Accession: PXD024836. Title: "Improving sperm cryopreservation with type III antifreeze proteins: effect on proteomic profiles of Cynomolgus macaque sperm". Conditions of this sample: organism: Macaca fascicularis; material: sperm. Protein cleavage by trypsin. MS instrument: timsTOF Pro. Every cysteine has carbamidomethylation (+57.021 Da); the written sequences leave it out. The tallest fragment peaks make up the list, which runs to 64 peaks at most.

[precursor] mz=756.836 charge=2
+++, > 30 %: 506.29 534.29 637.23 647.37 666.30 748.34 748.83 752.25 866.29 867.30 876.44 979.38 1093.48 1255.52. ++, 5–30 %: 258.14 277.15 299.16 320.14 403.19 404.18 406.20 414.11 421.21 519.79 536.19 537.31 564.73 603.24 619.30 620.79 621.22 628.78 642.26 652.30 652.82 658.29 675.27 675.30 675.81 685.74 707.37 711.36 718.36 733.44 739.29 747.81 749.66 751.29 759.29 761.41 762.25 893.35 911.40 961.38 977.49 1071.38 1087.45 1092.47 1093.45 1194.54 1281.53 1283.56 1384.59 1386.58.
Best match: KEYILNDTGCHY, secure, 99%
Mods: only the fixed ones | Explained intensity: 58% | Backbone bonds with an ion: 10 of 11 | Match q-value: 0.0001 | Neutral mass: 1511.657 Da | Cleavage: one end was not made by the enzyme
Fragment assignments:
258.14  b2
277.15  YI internal
403.19  b3-H2O
404.18  b3-NH3
421.21  b3
506.29  a4
534.29  b4
536.19  y4
637.23  y5
647.37  b5
666.30  b11²⁺
748.34  prec-NH3²⁺
752.25  y6
761.41  b6
866.29  y7
876.44  b7
961.38  y8-H2O
977.49  b8
979.38  y8
1092.47  y9
1194.54  b10
1255.52  y10
1384.59  y11